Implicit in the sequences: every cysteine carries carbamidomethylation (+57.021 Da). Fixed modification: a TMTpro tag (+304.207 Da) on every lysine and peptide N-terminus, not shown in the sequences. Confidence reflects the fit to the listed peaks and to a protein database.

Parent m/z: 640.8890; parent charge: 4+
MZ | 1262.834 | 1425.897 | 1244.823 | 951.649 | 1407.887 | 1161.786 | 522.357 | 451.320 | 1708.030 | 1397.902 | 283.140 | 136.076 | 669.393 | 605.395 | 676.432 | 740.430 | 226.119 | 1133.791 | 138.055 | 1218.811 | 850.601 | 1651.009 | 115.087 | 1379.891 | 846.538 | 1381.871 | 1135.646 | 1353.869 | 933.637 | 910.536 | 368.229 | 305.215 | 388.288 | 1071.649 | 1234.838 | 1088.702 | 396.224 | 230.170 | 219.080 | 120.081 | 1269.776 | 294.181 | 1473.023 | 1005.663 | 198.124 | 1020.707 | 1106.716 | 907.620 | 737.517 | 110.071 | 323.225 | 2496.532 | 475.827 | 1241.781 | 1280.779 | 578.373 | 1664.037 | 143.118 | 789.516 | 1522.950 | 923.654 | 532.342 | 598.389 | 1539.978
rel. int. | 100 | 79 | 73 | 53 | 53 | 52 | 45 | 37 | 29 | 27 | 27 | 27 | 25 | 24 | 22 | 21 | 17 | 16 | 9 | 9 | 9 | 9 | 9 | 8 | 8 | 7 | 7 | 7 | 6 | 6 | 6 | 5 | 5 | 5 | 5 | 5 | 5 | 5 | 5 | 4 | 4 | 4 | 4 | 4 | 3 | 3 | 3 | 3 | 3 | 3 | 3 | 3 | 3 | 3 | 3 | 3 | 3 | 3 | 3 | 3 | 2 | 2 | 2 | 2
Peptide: KLTPITYPQGLAM(ox)AK (prob. 99%)
Modified residues: oxidation on M13 | Molecular formula: C99[13C]21H201N21[15N]6O30S | Calculated mass: 2559.5280 Da | Share of listed intensity explained: 86% | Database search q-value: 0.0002 | Neutral mass: 2559.527 Da | Order not fixed by the main ion series: P4-I5
Marked peaks: 451.320 [y1] | 522.357 [y2] | 669.393 [y3] | 740.430 [y4] | 910.536 [y6] | 1135.646 [y8] | 737.517 [b1] | 850.601 [b2] | 951.649 [b3] | 1161.786 [b5] | 1262.834 [b6] | 1425.897 [b7] | 1522.950 [b8] | 1651.009 [b9] | 1708.030 [b10] | 605.395 [y3-CH4SO] | 676.432 [y4-CH4SO] | 789.516 [y5-CH4SO] | 846.538 [y6-CH4SO] | 1071.649 [y8-CH4SO] | 933.637 [b3-H2O] | 1244.823 [b6-H2O] | 1407.887 [b7-H2O] | 923.654 [a3] | 1133.791 [a5] | 1234.838 [a6] | 1397.902 [a7] | 1280.779 [p++] | 198.124 [int(PQ-CO)] | 219.080 [int(AM(ox))] | 226.119 [int(PQ)] | 283.140 [int(PQG)] | 396.224 [int(PQGL)] | 136.076 [Imm-Y] | 305.215 [cleaved tag]

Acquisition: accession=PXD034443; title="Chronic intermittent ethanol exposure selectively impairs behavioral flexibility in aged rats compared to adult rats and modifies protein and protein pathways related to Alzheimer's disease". This sample is of Rattus norvegicus origin. Sample details: material: hippocampus; time: young adult (8 weeks old at start); tmt mix: ethanol gavage and water gavage rats; fraction: 1. Peptides were generated by digestion with trypsin. Measurements were performed with Q Exactive HF as the instrument.